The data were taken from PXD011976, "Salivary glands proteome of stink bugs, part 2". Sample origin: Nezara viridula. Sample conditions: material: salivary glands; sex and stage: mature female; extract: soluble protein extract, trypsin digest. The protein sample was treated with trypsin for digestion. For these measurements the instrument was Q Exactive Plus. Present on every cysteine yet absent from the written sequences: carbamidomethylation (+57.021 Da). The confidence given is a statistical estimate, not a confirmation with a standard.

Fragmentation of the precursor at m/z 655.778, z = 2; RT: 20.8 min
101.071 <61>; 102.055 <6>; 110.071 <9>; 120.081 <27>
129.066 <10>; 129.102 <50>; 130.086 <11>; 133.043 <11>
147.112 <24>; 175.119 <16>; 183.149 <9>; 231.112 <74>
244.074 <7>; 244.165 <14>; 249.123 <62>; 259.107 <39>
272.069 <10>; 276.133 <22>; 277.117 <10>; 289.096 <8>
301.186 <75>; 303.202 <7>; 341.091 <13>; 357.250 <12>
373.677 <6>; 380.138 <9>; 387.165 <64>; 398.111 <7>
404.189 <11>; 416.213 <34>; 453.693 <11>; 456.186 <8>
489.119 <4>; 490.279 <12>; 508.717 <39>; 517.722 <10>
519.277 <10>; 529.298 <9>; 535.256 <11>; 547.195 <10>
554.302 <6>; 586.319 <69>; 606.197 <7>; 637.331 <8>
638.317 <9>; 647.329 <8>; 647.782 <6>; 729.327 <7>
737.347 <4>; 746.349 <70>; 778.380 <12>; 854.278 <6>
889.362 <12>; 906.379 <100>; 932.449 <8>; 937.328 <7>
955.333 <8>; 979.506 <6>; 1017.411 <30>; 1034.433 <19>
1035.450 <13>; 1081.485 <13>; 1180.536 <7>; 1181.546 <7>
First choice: EFQCCGIDGPK (confident, 99%)
Modified residues: only the fixed ones | Elemental formula: C54H83N15O19S2 | Calculated monoisotopic mass: 1309.5431 Da | Bond coverage: 9 of 10 | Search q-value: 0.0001 | Residues whose order the peaks leave open: E1-F2
Peak labels: immonium Q 101.071; a1 102.055; immonium F 120.081; y1-18 129.102; y1-17 130.086; immonium C(cam) 133.043; y1 147.112; y2 244.165; a2 249.123; b2-18 259.107; internal-FQ 276.133; b2 277.117; internal-QC 289.096; y3 301.186; y7(2+) 373.677; b3-18 387.165; y4 416.213; y8(2+) 453.693; y9-18(2+) 508.717; y9(2+) 517.722; y5 529.298; b4-18 547.195; y6 586.319; y7-17 729.327; y7 746.349; y8 906.379; y9-17 1017.411; y9 1034.433